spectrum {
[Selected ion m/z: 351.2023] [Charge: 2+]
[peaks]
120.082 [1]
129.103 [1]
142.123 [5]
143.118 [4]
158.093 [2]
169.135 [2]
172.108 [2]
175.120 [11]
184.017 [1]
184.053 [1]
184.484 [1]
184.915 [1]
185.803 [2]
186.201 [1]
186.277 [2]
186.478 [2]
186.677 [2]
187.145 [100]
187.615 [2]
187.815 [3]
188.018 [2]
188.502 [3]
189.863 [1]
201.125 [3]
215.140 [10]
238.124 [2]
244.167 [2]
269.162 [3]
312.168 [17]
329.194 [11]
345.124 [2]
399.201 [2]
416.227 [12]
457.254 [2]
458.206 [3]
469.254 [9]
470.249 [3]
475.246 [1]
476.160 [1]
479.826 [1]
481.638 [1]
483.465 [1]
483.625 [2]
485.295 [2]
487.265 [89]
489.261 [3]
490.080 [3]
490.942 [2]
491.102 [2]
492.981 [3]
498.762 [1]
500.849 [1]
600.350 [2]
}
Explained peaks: y_1 = 175.120 | y_3 = 329.194 | y_4 = 416.227 | y_5 = 487.265 | y_6 = 600.350 | b_2 = 215.140 | y_1-NH3 = 158.093 | y_3-NH3 = 312.168 | y_4-NH3 = 399.201 | y_5-H2O = 469.254 | a_2 = 187.145
Best match: TIASPGR (prob. 99%)
Modifications: none | Calculated monoisotopic mass: 700.3868 Da | Precursor mass error: +4.6 ppm | Explained intensity: 75% | Backbone bonds with an ion: 5 of 6 | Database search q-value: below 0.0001

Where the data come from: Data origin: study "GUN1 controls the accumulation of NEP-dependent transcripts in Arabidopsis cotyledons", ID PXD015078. Biological source: Arabidopsis thaliana. Soluble protein extracts from 6-day-old seedlings grown on plates with or without the plastid translation inhibitor lincomycin were analysed by DDA proteomics to find chloroplast transit peptide fragments. Wild type and gun1 mutants were compared; the runs here are wild type (Col-0) only. Experimental condition: strain: Col-0; genotype: wild type; material: seedlings (cotyledons); treatment: lincomycin; time: 6 days after sowing; extract: soluble protein fraction. The proteins were cleaved with trypsin. Source instrument: Q Exactive.